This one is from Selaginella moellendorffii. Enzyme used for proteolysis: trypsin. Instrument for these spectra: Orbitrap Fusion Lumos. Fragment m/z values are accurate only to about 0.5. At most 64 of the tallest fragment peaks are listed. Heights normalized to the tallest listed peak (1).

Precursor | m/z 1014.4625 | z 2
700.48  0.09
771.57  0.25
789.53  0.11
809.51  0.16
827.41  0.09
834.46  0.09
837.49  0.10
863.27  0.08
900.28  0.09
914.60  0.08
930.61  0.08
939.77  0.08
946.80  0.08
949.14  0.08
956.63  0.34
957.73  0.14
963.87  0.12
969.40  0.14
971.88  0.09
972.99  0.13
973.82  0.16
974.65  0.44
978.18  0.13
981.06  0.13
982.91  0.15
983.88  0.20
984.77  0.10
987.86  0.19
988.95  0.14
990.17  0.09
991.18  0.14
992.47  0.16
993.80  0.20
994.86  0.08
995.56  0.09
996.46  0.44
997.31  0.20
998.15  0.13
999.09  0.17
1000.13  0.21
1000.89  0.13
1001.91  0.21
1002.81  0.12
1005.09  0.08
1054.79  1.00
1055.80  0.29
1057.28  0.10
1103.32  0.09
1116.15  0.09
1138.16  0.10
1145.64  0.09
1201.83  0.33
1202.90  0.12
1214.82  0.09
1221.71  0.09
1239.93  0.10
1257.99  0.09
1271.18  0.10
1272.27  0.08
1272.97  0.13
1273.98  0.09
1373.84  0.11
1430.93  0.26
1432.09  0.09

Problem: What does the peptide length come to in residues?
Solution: 19 residues in total.

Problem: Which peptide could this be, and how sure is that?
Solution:
* SDTFFGTAM(+15.99)PSVAFTGGYR (0.99)

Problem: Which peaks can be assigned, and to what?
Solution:
m/z 700.48: y6
m/z 771.57: y7
m/z 809.51: b8-H2O
m/z 863.27: y16++
m/z 956.63: b9-H2O
m/z 957.73: y9
m/z 974.65: b9
m/z 1054.79: y10
m/z 1055.80: y10 isotope
m/z 1201.83: y11
m/z 1202.90: y11 isotope
m/z 1272.97: y12
m/z 1273.98: y12 isotope
m/z 1373.84: y13
m/z 1430.93: y14
m/z 1432.09: y14 isotope

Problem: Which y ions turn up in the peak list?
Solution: y6, y7, y9, y10, y11, y12, y13, y14 and y16.